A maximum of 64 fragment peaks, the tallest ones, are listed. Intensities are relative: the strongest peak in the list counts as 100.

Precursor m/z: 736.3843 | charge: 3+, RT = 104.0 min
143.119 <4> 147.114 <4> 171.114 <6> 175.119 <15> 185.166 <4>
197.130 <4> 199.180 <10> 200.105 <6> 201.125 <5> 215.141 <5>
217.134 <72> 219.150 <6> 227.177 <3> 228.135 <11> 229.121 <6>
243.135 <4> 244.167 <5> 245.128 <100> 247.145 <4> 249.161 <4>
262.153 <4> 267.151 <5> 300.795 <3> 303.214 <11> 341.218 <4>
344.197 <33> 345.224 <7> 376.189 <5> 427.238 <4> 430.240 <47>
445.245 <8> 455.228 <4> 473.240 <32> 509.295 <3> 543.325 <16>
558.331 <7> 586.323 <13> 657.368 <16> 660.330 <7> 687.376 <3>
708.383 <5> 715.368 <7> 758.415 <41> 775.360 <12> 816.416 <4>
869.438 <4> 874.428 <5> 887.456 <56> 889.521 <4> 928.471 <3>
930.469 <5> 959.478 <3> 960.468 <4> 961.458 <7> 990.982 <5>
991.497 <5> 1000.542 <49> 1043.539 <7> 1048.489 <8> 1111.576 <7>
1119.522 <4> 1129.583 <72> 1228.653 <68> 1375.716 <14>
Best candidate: VQLVQHAIQAASSVDAEDGLR
Posterior probability: 99%
Not ruled out: n/a
Modified residues: none; Formula: C93H155N29O33; Calculated mass: 2206.1342 Da; Backbone bonds with an ion: 13 of 20; Source protein: alpha-1,2-Mannosidase (Edem3, A0A8I6AKY3); Location: 608-628; Taxon: Rattus norvegicus; Order not shown by the fragments: V1-Q2, V4-I8, A16-D18
Fragment matches: 175.119: y1; 345.224: y3; 660.330: y6; 775.360: y7; 874.428: y8; 961.458: y9; 1048.489: y10; 1119.522: y11; 228.135: b2; 341.218: b3; 889.521: b8; 509.295: b9^2; 960.468: b19^2; 344.197: b6-18^2; 708.383: b14-17^2
Probable co-eluting peptide: PFVELETNLPASR, charge 2, m/z 736.89; its peaks: 245.128: b2; 262.153: y2; 430.240: y4; 473.240: b4; 543.325: y5; 586.323: b5; 657.368: y6; 715.368: b6; 758.415: y7; 816.416: b7; 887.456: y8; 1000.542: y9; 1043.539: b9; 1129.583: y10; 1228.653: y11; 1375.716: y12

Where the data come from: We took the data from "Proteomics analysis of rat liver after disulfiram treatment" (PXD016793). The sample was obtained from Rattus norvegicus. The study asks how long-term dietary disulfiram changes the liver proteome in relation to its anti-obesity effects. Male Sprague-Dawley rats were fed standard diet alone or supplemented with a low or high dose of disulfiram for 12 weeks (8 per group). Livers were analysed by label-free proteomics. Recorded for this sample: strain: Sprague-Dawley; material: liver; treatment: disulfiram; dose: 100 mg/kg body weight; medium: standard diet; time: 12 weeks. Digestion protease: trypsin. The instrument was Q Exactive, and the fragmentation method was HCD.